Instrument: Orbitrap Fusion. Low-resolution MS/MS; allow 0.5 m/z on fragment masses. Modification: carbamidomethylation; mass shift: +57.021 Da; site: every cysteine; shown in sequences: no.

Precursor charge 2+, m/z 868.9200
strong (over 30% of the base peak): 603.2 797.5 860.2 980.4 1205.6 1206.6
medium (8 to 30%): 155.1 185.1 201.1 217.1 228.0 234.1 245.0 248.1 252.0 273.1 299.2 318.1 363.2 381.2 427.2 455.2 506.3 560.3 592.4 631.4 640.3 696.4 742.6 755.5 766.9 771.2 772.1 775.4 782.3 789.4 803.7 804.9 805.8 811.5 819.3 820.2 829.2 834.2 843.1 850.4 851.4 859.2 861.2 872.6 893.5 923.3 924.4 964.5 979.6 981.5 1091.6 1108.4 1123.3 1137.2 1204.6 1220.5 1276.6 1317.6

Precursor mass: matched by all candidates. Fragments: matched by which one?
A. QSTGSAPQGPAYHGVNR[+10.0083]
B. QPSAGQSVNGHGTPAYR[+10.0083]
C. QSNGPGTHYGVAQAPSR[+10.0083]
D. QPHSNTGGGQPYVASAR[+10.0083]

Option A. b and y ions with a match: 12 for A, 5 for B, 2 for C and 4 for D.

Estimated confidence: 0.99
Identified fragments:
185.1,y(1)
299.2,y(2)
455.2,y(4)
592.4,y(5)
755.5,y(6)
923.3,y(8)
980.4,y(9)
1108.4,y(10)
1205.6,y(11)
603.2,y(11)^2+
1276.6,y(12)
804.9,y(16)^2+
964.5,b(11)-18
860.2,precursor-18^2+
924.4,y(8) M+1
981.5,y(9) M+1
1206.6,y(11) M+1